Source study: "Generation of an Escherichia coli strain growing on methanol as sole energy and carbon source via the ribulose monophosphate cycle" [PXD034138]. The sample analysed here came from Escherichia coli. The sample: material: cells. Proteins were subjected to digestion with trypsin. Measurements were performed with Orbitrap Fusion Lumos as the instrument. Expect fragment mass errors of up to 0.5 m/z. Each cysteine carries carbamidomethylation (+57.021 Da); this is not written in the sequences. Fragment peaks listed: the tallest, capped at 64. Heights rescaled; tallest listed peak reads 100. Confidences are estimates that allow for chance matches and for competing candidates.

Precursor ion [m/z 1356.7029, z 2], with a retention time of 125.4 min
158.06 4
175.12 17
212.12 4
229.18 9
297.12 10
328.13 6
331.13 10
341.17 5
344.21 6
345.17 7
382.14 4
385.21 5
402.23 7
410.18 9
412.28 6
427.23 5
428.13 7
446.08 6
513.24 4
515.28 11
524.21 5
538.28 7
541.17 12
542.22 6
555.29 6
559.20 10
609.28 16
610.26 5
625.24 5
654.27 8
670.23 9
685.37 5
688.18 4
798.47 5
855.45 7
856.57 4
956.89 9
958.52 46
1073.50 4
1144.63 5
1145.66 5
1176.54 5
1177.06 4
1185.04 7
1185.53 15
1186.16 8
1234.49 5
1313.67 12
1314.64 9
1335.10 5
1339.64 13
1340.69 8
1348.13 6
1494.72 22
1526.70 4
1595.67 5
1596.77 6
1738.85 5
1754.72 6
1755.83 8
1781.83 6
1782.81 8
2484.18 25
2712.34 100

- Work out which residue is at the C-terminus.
  Arginine, written R.

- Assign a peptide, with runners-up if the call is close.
  LDDNTIEISVTPNRADCLGIIGVAR
Conf.: 99%
Close rivals: none close

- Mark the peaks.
  y1-17: 158.06
y1: 175.12
b2-17: 212.12
b2: 229.18
y3-17: 328.13
b3: 344.21
y3: 345.17
y4-17: 385.21
y4: 402.23
y5: 515.28
b5-18: 541.17
b5: 559.20
b6-18: 654.27
y7: 685.37
y8: 798.47
y18^2: 956.89
y9: 958.52
y10: 1073.50
y11: 1144.63
y11 M+1: 1145.66
y22^2: 1185.53
y14-17: 1494.72
b16: 1754.72
b16 M+1: 1755.83
y17-17: 1781.83
y17-17 M+1: 1782.81
y23: 2484.18

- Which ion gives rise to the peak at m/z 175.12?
  The peak at m/z 175.12 is assigned to y1, which represents the last residue (R), charge 1+.